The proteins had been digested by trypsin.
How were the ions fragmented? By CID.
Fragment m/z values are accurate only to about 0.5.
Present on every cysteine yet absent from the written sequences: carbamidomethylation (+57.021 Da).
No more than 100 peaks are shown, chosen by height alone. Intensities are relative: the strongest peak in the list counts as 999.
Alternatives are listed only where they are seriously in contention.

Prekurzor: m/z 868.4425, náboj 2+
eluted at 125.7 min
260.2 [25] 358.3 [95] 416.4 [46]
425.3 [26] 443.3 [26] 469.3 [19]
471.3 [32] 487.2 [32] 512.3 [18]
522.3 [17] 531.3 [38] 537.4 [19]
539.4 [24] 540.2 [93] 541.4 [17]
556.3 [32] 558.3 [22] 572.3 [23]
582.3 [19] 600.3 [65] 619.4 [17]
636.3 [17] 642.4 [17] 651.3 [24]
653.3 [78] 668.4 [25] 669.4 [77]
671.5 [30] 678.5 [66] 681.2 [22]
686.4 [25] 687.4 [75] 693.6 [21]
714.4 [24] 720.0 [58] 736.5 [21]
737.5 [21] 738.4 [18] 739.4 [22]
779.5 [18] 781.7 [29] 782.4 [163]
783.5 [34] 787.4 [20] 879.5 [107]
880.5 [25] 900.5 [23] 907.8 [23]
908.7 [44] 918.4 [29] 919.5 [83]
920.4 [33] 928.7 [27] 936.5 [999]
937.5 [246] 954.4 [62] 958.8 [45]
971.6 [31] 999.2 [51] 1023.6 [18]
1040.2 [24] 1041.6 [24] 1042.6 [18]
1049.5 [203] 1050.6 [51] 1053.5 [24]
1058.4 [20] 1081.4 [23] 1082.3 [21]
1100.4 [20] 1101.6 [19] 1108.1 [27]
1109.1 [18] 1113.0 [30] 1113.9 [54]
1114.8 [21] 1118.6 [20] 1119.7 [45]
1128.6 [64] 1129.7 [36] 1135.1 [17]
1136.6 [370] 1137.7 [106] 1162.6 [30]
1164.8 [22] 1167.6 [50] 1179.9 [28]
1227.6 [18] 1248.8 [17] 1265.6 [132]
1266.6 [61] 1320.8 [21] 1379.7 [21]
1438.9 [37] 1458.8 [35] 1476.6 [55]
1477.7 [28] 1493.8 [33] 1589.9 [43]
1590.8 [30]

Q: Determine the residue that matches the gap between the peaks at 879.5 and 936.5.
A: The distance between the peaks is 57.0, which fits the residue mass of glycine (G), 57.0.

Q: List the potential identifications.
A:
1. LEDLESIGNSFDGVLK | 99%

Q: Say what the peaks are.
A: y2+ = 260.2, b3+ = 358.3, y4+ = 416.4, a4+ = 443.3, b4+ = 471.3, y5+ = 531.3, a5+ = 572.3, b5+ = 600.3, b6-H2O+ = 669.4, y6+ = 678.5, b6+ = 687.4, b7-H2O+ = 782.4, b7-H2O+ isotope = 783.5, y8+ = 879.5, y8+ isotope = 880.5, y9-H2O+ = 918.4, y9-NH3+ = 919.5, y9-NH3+ isotope = 920.4, y9+ = 936.5, y9+ isotope = 937.5, b9-NH3+ = 954.4, b9+ = 971.6, y10+ = 1049.5, y10+ isotope = 1050.6, y11-H2O+ = 1118.6, y11+ = 1136.6, y11+ isotope = 1137.7, y12+ = 1265.6, y12+ isotope = 1266.6, y14+ = 1493.8, b15+ = 1589.9, b15+ isotope = 1590.8

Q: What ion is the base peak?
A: m/z 936.5 corresponds to y9+, i.e. the last 9 residues (GNSFDGVLK), charge 1+.

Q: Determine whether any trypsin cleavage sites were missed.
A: It has none.

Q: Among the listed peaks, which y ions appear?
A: y2, y4, y5, y6, y8, y9, y10, y11, y12 and y14.